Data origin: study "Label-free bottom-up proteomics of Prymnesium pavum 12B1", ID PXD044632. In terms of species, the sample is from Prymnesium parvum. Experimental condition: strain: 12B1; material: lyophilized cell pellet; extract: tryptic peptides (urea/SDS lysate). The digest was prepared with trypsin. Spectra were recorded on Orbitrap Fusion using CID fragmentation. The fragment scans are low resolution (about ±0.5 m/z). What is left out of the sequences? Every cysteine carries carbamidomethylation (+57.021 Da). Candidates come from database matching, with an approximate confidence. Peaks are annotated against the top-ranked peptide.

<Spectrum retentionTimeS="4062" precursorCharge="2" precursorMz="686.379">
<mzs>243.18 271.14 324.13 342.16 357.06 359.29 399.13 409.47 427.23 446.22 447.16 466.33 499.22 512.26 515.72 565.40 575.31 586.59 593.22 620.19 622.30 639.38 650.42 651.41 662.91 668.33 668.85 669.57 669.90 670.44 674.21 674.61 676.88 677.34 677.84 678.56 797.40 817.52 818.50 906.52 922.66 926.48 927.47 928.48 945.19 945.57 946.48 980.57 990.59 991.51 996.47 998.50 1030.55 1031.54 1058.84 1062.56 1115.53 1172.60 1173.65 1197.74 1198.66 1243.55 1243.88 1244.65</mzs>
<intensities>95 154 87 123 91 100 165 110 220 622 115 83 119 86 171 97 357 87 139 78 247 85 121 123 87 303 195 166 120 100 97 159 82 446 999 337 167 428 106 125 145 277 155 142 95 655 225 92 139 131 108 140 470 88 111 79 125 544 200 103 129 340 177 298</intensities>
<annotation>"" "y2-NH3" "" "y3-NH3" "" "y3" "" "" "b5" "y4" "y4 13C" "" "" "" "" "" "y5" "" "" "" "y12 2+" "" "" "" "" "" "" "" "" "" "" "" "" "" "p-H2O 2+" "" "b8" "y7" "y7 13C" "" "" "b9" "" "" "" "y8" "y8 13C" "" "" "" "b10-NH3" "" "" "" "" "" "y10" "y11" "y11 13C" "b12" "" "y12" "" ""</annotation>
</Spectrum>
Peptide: KAGGIQEIESAIR
Assignment confidence: almost certain, 99%
Molecular formula: C58H102N18O20
Calculated mass: 1370.7518 Da
Bond coverage: 9 of 12
From protein: Glutamine synthetase (AB1Y20_018970, A0AB34JR10)
Organism: Prymnesium parvum
Neutral mass: 1370.743 Da
Order not fixed by the main ion series: G4-I5, E7-I8, A11-I12